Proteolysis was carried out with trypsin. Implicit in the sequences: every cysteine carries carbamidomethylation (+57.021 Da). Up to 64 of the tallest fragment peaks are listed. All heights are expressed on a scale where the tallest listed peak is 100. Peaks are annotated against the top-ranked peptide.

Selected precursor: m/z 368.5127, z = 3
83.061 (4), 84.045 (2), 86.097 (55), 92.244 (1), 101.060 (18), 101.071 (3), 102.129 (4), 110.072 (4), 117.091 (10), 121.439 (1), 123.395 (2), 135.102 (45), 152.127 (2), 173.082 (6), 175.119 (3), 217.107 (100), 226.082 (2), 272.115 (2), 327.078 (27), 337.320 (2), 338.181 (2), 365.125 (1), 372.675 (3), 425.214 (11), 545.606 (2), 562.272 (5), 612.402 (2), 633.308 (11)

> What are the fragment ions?
175.12	y1 +R
338.18	y2 +Y
425.21	y3 +S
562.27	y4 +H
633.31	y5 +A
372.68	y6-NH3^2
84.05	imm Q-NH3
86.10	imm L/I
101.07	imm Q
110.07	imm H

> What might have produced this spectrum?
LDNQAHSYR
Confidence in the match: firm, 99%

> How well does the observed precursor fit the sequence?
Using the theoretical m/z of 368.5125, one obtains an error of +0.6 ppm.

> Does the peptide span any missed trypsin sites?
No.